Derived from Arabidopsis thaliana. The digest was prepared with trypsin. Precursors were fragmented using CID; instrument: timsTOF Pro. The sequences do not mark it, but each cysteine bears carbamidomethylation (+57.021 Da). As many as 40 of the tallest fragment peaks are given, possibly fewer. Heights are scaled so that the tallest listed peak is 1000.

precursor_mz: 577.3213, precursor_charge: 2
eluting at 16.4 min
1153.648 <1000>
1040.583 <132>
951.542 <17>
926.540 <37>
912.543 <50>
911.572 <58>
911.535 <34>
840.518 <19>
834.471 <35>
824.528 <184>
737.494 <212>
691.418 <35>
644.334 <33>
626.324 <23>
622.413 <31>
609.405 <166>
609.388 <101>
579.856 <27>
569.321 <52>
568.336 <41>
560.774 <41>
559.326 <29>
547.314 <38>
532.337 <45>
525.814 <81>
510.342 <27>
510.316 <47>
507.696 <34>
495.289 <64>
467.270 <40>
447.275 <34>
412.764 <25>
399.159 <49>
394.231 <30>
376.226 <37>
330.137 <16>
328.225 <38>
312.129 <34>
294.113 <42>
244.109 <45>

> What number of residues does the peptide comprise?
Residue count: 10.

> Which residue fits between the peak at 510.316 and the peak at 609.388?
The observed gap, 99.072, agrees with the residue mass of valine (V), 99.068.

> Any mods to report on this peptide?
Yes, the peptide bears acetylation on the N-terminus.

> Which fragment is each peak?
330.137 is b3 | 399.159 is b4-H2O | 412.764 is y7^2 | 447.275 is y8-H2O^2 | 510.316 is y4 | 609.388 is y5 | 626.324 is b6-H2O | 644.334 is b6 | 737.494 is y6 | 824.528 is y7 | 911.535 is y8 | 1040.583 is y9

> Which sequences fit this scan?
(ac)-AESSKVVHVR (high, 99%)

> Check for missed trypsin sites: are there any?
Missed after K5; count 1.